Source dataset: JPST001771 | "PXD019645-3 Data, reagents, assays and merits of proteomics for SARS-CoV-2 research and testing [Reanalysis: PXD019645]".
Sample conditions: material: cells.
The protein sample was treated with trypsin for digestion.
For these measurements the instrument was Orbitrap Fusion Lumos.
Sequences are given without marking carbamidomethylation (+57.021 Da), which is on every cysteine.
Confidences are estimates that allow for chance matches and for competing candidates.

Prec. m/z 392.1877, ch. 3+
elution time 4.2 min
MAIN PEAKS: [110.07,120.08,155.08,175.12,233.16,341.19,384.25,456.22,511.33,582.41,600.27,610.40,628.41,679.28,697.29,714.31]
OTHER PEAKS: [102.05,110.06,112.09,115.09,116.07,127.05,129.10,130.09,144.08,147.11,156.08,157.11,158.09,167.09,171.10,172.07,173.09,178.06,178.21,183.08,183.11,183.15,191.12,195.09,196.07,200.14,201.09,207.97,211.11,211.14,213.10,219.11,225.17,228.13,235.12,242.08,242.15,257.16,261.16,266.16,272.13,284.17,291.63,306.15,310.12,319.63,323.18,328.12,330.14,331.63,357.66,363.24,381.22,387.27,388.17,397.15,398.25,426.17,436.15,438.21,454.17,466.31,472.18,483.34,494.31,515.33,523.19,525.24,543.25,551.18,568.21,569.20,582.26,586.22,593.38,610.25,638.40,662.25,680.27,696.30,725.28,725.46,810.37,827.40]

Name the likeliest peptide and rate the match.
EAFLNGSDGHK
Conf.: confident

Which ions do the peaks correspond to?
147.11 = y1+ | 284.17 = y2+ | 341.19 = y3+ | 171.10 = y3++ | 456.22 = y4+ | 543.25 = y5+ | 272.13 = y5++ | 600.27 = y6+ | 714.31 = y7+ | 357.66 = y7++ | 827.40 = y8+ | 201.09 = b2+ | 129.10 = y1-H2O+ | 130.09 = y1-NH3+ | 266.16 = y2-H2O+ | 323.18 = y3-H2O+ | 438.21 = y4-H2O+ | 525.24 = y5-H2O+ | 582.26 = y6-H2O+ | 291.63 = y6-H2O++ | 696.30 = y7-H2O+ | 697.29 = y7-NH3+ | 810.37 = y8-NH3+ | 183.08 = b2-H2O+ | 102.05 = a1+ | 173.09 = a2+ | 144.08 = internal NG-CO | 167.09 = internal GH-CO | 172.07 = internal NG | 191.12 = internal AF-CO | 195.09 = internal GH | 200.14 = internal LN-CO | 219.11 = internal AF | 228.13 = internal LN | 233.16 = internal FL-CO | 261.16 = internal FL | 310.12 = internal DGH | 110.07 = imm H | 120.08 = imm F

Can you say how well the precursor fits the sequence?
The computed m/z is 392.1878; the error is therefore -0.2 ppm.